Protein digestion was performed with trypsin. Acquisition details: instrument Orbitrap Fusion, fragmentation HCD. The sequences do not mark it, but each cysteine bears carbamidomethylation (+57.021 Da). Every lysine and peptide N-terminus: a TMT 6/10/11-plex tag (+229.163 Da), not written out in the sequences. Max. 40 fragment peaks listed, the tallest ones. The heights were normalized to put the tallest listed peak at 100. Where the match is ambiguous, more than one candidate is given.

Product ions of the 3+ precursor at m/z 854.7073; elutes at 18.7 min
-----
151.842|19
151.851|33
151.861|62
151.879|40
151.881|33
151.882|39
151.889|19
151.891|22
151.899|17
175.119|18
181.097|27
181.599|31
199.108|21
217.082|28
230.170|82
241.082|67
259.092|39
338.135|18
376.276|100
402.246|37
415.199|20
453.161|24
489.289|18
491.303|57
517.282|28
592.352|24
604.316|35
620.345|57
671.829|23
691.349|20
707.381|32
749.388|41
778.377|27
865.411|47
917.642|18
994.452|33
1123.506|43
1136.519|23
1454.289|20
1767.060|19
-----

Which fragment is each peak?
y1 at 376.276; y2 at 491.303; y3 at 620.345; y4 at 749.388; y7 at 1136.519; b3 at 517.282; b4 at 604.316; b5 at 691.349; b6 at 778.377; b7 at 865.411; b8 at 994.452; b9 at 1123.506; a3 at 489.289; intact tag at 230.170

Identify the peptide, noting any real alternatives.
ASESSSSEESSEEEEEEDK [0.99]

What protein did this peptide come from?
Nucleolar and coiled-body phosphoprotein 1 (Nolc1, P41777), residues 125 to 143.

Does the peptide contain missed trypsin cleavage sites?
No missed cleavages.

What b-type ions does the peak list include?
b3, b4, b5, b6, b7, b8 and b9.

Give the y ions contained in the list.
y1, y2, y3, y4 and y7.